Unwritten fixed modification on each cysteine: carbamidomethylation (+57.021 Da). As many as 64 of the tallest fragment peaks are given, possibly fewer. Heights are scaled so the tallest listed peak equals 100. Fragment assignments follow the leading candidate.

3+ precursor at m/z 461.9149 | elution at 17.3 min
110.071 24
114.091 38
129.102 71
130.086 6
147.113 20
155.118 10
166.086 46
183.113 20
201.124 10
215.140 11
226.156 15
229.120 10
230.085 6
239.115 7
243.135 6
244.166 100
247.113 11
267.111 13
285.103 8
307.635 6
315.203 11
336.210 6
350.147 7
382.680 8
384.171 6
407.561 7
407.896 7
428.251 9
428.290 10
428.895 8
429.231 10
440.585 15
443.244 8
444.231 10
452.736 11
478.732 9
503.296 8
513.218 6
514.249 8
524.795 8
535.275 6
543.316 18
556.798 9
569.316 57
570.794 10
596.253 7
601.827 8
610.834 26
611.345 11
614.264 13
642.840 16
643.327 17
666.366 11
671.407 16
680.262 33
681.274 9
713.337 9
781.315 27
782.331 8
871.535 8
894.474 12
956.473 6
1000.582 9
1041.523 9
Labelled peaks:
y2	244.166
y1-H2O	129.102
y10++	569.316
immonium H	110.071
y1	147.113
b2-CH4SO	183.113
y5	543.316
y11++	642.840
y6	671.407
y2-H2O	226.156
precursor-CH4SO+++	440.585
b5	614.264
b2	247.113
y3	315.203
b10++	570.794
y4	428.290
y11+++ isotope	429.231
b8++	478.732
b6	713.337
y9	1000.582
int. KDLA	428.251
y11+++	428.895
y8	871.535
b5-H2O	596.253
y1-NH3	130.086
b4	513.218
b3	384.171
b8	956.473
y6++	336.210
b9++	535.275
b5++	307.635
Matches: {"VM(ox)HETVKDLAPK": "near certain"}
Mods: oxidation on M2
Formula: C60H102N16O19S
Precursor error: +0.1 ppm
From protein: Hexokinase-2 (HK2, P52789)
Observed mass: 1382.723 Da

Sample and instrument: Organism: Homo sapiens. Digested with trypsin. Precursors were fragmented using HCD.